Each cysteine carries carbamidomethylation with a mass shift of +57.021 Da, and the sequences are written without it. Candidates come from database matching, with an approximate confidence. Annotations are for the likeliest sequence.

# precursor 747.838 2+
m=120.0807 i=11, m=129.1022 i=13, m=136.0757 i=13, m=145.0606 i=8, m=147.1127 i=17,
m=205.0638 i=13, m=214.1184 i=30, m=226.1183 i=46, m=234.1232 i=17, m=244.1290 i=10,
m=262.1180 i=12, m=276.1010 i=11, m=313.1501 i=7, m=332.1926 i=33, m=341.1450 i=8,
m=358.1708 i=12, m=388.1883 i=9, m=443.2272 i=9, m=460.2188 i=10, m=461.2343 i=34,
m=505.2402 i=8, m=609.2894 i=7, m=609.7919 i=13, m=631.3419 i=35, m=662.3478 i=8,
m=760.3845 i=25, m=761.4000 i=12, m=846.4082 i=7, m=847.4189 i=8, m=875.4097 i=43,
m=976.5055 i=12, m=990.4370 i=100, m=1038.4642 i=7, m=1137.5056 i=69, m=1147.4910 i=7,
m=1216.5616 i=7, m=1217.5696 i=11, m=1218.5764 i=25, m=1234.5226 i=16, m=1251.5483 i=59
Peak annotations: 990.4370 = y9, 1137.5056 = y10, 1251.5483 = y11, 226.1183 = b3-H2O, 875.4097 = y8, 631.3419 = y6, 461.2343 = y4, 332.1926 = y3, 214.1184 = internal VN, 760.3845 = y7, 234.1232 = internal NF-CO, 147.1127 = y1, 1234.5226 = y11-NH3, 129.1022 = y1-H2O, 262.1180 = internal NF, 358.1708 = b4, 120.0807 = imm(F), 244.1290 = b3, 443.2272 = y4-H2O, 505.2402 = b5, 341.1450 = b4-NH3, 145.0606 = b2
Possible peptides:
#1 GSVNFDDEGIEGQK [0.99]
Modified residues: none
Formula: C62H95N17O26
Explained intensity: 77%
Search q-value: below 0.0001
Neutral mass: 1493.661 Da

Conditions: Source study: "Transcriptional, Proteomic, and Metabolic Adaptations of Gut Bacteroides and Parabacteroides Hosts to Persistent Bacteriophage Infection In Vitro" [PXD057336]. Protease: trypsin. How were the spectra acquired? On Orbitrap Exploris 480, using HCD.